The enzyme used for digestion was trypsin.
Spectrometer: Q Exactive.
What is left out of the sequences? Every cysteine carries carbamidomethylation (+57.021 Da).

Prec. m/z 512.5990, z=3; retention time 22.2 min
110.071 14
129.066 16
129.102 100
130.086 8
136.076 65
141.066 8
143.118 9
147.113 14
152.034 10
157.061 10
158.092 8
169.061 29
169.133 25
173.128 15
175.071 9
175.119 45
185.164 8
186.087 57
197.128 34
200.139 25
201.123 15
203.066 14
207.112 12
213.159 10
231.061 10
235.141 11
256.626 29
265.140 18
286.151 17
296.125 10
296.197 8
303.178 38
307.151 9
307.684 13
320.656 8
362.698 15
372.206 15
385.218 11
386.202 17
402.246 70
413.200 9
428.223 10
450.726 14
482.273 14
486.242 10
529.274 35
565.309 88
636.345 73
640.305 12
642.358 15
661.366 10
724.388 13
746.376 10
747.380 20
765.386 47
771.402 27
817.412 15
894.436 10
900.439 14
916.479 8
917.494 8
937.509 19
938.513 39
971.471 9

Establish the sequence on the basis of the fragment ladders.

A neutral mass of 1534.775 Da follows from the precursor at m/z 512.5990 with charge 3+.

The y-ion series, read from the C-terminus, with a start of 19.018 (water plus a proton):
y1 175.119: +156.101 = R
y2 303.178: +128.059 = Q
y3 402.246: +99.068 = V
y4 565.309: +163.063 = Y
y5 636.345: +71.036 = A
y6 765.386: +129.041 = E
y7 894.436: +129.050 = E
Interval from the last y ion to the full peptide (MH+): 641.35 = residues not identified by this step

The b series goes from the N-terminus, and its starting value is a proton (1.007):
b? 529.274: +528.267 = residues not identified by this step
b? 642.358: +113.084 = L/I
b? 771.402: +129.044 = E
b? 900.439: +129.037 = E
b? 971.471: +71.032 = A

Result: [528.267]LEEAYVQR, incomplete where a mass is shown. L stands for leucine or isoleucine, which have the same mass.

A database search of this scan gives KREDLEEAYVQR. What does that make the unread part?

Gap 528.267 -> KRED (528.266)
The whole peptide comes to 1534.774 Da, against 1534.775 measured.

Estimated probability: 99%
Assigned peaks: y(4) 565.309; y(5) 636.345; y(3) 402.246; Imm-Y 136.076; y(6) 765.386; y(1) 175.119; y(2) 303.178; b(4) 529.274; b(4)-NH3++ 256.626; b(6) 771.402; y(6)-H2O 747.380; b(4)++ 265.140; y(2)-NH3 286.151; b(6)++ 386.202; b(5) 642.358; b(7)++ 450.726; b(7) 900.439; y(3)-NH3 385.218; y(7) 894.436; b(8)++ 486.242; b(8) 971.471; y(1)-NH3 158.092